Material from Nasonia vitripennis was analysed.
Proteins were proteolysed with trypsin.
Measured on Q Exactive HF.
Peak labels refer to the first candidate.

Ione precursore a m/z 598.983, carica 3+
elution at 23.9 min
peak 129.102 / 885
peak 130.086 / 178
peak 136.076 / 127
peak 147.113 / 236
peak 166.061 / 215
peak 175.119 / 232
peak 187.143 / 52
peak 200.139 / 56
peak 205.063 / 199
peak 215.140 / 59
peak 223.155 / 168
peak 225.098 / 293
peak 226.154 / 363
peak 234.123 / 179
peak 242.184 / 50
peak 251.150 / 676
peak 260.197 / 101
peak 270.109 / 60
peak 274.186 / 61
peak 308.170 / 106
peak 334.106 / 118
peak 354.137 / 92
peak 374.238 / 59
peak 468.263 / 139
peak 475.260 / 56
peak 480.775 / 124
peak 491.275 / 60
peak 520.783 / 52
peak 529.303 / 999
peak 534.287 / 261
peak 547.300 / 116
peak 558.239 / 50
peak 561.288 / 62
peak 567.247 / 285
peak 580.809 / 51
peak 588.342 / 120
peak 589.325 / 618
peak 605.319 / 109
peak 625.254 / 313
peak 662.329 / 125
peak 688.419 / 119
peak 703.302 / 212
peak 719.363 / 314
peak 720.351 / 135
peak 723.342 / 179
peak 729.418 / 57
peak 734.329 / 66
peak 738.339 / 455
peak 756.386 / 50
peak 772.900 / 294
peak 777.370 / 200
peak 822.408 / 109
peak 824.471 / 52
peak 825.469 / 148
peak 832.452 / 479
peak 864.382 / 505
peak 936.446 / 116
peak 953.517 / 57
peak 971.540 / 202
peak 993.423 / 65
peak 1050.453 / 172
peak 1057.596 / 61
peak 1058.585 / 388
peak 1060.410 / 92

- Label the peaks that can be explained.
  y1 +K 147.113, y5 534.287, y6 +A 605.319, y7 +N 719.363, y8 +I 832.452, y9 2+ +K 480.775, y10 +P 1057.596, y10 2+ 529.303, y15 2+ 772.900, y16 3+ +H 561.288, b2 +LH 251.150, b3 +G 308.170, b7 738.339, y1-H2O 129.102, y1-NH3 130.086, y10-NH3 2+ 520.783, a2 223.155

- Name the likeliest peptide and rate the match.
  #1 LHGSIDDPKINATTGQK	0.99
Likely interfering peptide: M(ox)GESDDC(cam)IVR/2 at m/z 599.25, with y1 175.119, b2 205.063, y2 274.186, b3 334.106, y4 547.300, y5 662.329, y7 864.382, y8 993.423, y9 1050.453